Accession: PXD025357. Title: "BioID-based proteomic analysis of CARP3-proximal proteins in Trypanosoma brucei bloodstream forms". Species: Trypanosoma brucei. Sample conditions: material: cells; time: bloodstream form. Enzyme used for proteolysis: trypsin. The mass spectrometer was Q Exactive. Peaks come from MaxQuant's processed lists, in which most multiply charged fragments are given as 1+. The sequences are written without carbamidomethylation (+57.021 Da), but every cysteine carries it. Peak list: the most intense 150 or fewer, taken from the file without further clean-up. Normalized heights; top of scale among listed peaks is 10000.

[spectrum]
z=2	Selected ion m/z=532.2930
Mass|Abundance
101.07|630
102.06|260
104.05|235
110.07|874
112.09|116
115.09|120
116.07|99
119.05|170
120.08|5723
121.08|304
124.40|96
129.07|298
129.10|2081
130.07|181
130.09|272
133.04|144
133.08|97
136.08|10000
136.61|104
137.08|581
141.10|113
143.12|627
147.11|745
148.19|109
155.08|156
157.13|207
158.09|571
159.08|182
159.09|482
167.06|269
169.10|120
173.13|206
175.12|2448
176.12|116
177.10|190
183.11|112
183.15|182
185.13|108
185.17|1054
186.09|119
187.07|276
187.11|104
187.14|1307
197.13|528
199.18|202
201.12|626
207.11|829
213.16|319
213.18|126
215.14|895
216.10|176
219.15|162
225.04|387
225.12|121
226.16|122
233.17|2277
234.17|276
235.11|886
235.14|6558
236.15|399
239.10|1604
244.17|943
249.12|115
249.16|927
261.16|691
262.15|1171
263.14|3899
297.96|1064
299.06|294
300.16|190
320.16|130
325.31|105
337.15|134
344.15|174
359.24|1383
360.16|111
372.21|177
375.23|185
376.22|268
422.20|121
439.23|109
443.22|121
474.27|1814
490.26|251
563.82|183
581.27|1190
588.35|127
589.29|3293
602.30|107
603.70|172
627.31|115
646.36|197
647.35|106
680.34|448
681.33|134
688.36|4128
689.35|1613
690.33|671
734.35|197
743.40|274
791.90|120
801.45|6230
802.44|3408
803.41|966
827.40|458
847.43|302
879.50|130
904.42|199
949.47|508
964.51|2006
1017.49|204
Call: VYLVDDLAR
Probability correct: 99%
Modified residues: none; Chemical formula: C48H78N12O15; Theoretical neutral mass: 1062.5710 Da; Precursor error: +0.5 ppm; Intensity explained: 51%; Bonds covered: 7 of 8; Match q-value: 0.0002; Protein match: Pyruvate transporter 0 (M4HZ01); Location: 2-10; Species: Trypanosoma brucei
Assignments:
112.09  immonium R-NH3
136.08  immonium Y
137.08  immonium Y+i
157.13  int. LA-CO
158.09  y1-NH3
175.12  y1
176.12  y1+i
185.13  int. LA
185.17  int. LV-CO
213.16  int. LV
235.14  a2
236.15  a2+i
263.14  b2
300.16  int. DLA
344.15  int. DDL
359.24  y3
376.22  b3
443.22  int. LVDD
474.27  y4
589.29  y5
688.36  y6
801.45  y7
964.51  y8